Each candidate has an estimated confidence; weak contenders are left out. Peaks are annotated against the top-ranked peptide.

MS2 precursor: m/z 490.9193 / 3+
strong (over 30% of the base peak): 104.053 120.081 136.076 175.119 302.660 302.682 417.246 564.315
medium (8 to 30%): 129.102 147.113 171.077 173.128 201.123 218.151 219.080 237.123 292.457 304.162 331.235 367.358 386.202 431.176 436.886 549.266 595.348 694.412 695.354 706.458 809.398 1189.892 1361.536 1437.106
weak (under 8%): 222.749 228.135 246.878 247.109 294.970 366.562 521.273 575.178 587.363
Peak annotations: 120.081: imm(F) | 417.246: y_3 | 136.076: imm(Y) | 564.315: y_4 | 175.119: y_1 | 104.053: imm(M) | 304.162: y_2 | 386.202: b_4 | 809.398: y_6 | 695.354: y_5 | 549.266: b_5 | 521.273: a_5 | 228.135: int(LN)
Rank 1: SGIQYLNMFLER
Reliability: high, 98%
Modified residues: none
Chemical formula: C66H103N17O19S
Calculated monoisotopic mass: 1469.7337 Da
Mass error: +1.6 ppm
Measured neutral mass: 1469.736 Da

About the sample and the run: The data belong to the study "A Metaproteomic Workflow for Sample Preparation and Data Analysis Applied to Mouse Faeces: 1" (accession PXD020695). Faecal microbial cells extracted in phosphate/Tween buffer, SDS lysis with bead beating, acetone/methanol precipitation, LysC/trypsin digestion, C18 StageTips; EASY-nLC 1200 with 20 cm C18 column, 113 min gradient, Q Exactive HF top-12 DDA with HCD. Recorded for this sample: organism: mouse gut metagenome; material: faeces. The enzyme used for digestion was trypsin. The spectra come from Q Exactive HF, and fragmentation was by HCD.